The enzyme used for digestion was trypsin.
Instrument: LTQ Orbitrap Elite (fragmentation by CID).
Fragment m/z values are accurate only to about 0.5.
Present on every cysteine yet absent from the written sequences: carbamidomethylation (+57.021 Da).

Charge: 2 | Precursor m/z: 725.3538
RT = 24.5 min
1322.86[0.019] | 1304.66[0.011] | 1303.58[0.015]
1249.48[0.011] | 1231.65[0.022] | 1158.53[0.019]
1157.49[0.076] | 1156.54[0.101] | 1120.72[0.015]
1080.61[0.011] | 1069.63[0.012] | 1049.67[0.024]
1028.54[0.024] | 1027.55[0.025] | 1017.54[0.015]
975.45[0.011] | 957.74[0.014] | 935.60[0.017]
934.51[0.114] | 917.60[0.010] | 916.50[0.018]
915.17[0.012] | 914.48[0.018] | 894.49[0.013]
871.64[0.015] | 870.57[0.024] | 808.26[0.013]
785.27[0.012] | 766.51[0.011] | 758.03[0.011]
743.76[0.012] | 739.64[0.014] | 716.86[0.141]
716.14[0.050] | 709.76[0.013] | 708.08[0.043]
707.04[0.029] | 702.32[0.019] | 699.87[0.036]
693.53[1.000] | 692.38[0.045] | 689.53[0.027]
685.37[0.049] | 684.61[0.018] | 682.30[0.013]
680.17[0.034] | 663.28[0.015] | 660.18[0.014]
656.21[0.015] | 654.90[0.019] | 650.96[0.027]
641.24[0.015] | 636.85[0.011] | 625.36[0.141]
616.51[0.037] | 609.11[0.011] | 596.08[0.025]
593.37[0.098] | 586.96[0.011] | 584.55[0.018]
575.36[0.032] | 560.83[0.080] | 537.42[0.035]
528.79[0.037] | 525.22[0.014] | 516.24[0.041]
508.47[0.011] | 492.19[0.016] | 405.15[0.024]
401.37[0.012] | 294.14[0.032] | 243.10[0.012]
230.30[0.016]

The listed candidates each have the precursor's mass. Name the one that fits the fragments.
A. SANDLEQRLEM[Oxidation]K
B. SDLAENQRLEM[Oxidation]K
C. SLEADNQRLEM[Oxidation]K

Option C, SLEADNQRLEM[Oxidation]K.

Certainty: high
Labelled peaks: {"y2": 294.14, "y5": 692.38, "y7": 934.51, "y9++": 560.83, "y10++": 625.36, "b5": 516.24, "b9": 1027.55, "b10": 1156.54, "y3-H2O": 405.15, "y10-H2O": 1231.65, "y7 iso1": 935.60, "b10 iso1": 1157.49}